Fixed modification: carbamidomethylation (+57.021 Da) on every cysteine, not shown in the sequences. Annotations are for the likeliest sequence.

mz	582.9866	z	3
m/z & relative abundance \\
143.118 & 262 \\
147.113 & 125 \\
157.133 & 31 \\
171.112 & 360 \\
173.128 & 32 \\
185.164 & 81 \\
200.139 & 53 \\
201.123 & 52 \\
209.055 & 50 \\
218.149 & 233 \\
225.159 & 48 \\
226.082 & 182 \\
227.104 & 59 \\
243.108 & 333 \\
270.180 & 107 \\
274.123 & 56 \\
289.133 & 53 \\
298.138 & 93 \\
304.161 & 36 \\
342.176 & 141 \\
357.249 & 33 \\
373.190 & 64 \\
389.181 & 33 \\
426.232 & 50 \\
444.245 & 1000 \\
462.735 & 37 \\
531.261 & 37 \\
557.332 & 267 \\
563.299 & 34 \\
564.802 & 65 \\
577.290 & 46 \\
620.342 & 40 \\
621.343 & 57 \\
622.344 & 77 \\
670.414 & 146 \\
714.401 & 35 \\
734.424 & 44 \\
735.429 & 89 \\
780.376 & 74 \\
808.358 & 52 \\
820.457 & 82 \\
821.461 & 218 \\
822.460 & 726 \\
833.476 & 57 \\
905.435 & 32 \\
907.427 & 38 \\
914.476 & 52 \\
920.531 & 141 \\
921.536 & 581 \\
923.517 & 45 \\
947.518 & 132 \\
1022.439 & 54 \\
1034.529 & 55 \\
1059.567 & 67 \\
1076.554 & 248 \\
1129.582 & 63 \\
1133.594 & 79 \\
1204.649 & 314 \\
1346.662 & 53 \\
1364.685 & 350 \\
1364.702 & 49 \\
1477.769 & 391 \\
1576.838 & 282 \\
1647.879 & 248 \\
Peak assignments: 147.113 -> y1 +K; 218.149 -> y2 +A; 444.245 -> y4 +PE; 557.332 -> y5 +L; 670.414 -> y6 +L; 833.476 -> y7 +Y; 947.518 -> y8 +N; 1076.554 -> y9 +E; 1204.649 -> y10 +K; 1364.685 -> y11 +C; 1477.769 -> y12 +L; 1576.838 -> y13 +V; 1647.879 -> y14 +A; 171.112 -> b2 +VA; 270.180 -> b3 +V; 914.476 -> b8; 200.139 -> y2-18; 201.123 -> y2-17; 426.232 -> y4-18; 143.118 -> a2; 227.104 -> int(PE); 274.123 -> int(LC); 289.133 -> int(CK); 298.138 -> int(PEA); 373.190 -> int(VLC); 531.261 -> int(LCKE)
ID: VAVLCKENYLLPEAK (0.99)
Modified residues: only the fixed ones; Molecular formula: C79H131N19O23S; Theoretical neutral mass: 1745.9386 Da; Share of listed intensity explained: 56%; Protein's organism: Homo sapiens; Observed mass: 1745.938 Da

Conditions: The material is from Homo sapiens. Recorded for this sample: material: kidney glomeruli (laser-microdissected, FFPE biopsy); clinical group: membranous nephropathy. Protein cleavage by trypsin. Measured on Q Exactive.